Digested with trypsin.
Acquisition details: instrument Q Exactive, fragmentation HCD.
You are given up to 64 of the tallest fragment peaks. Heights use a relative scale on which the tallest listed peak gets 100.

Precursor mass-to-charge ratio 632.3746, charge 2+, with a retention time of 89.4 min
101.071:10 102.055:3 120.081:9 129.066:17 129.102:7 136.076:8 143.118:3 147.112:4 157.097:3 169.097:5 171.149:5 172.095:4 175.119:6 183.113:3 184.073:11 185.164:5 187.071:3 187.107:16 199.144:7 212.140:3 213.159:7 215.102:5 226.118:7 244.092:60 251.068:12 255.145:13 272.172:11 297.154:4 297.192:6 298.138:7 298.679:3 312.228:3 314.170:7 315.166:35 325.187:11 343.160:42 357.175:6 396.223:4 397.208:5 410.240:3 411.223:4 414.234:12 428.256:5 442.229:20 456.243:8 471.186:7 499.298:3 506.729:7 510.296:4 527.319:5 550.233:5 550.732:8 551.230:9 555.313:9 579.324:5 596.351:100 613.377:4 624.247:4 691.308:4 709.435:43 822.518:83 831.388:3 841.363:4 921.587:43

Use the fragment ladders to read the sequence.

The precursor m/z of 632.3746 at charge 2+ translates to a neutral mass of 1262.735 Da.

With water plus a proton (19.018) as the starting point, the y ladder from the C-terminus reads:
y1 175.119: +156.101 = R
y2 272.172: +97.053 = P
y 428.256: +156.084 = a gap that could be R, or G + V
y 499.298: +71.042 = A
y 596.351: +97.053 = P
y 709.435: +113.084 = L/I
y 822.518: +113.083 = L/I
y 921.587: +99.069 = V
Delta (MH+ - last y): 342.15 = a gap, left open

b ions: N-terminus first, starting mass one proton (1.007):
b 129.066: +128.059 = a gap that could be Q, or A + G
b 244.092: +115.026 = D
b 343.160: +99.068 = V
b 442.229: +99.069 = V
b 555.313: +113.084 = L/I

Putting the steps together: <128.059>DVVLLPA<156.084>PR. This is not a full sequence. Leu and Ile weigh the same, so both are written L.

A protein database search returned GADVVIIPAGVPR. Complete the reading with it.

Gap 128.059 -> GA (128.059)
Gap 156.084 -> GV (156.090)
The whole peptide comes to 1262.735 Da, against 1262.735 measured.

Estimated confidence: 99%
Assignments: {"101.071": "a2", "129.066": "b2", "129.102": "int GV-CO", "157.097": "int GV", "169.097": "int PA", "171.149": "int VV-CO", "175.119": "y1", "185.164": "int VI-CO", "187.071": "int AD", "187.107": "int DV-CO", "199.144": "int VV", "213.159": "int VI", "215.102": "int DV", "226.118": "int PAG", "244.092": "b3", "255.145": "y2-NH3", "272.172": "y2", "298.679": "y6 2+", "312.228": "int VVI", "314.170": "int DVV", "315.166": "a4", "325.187": "int PAGV", "343.160": "b4", "414.234": "a5", "428.256": "y4", "442.229": "b5", "499.298": "y5", "527.319": "a6", "555.313": "b6", "579.324": "y6-NH3", "596.351": "y6", "709.435": "y7", "822.518": "y8", "921.587": "y9"}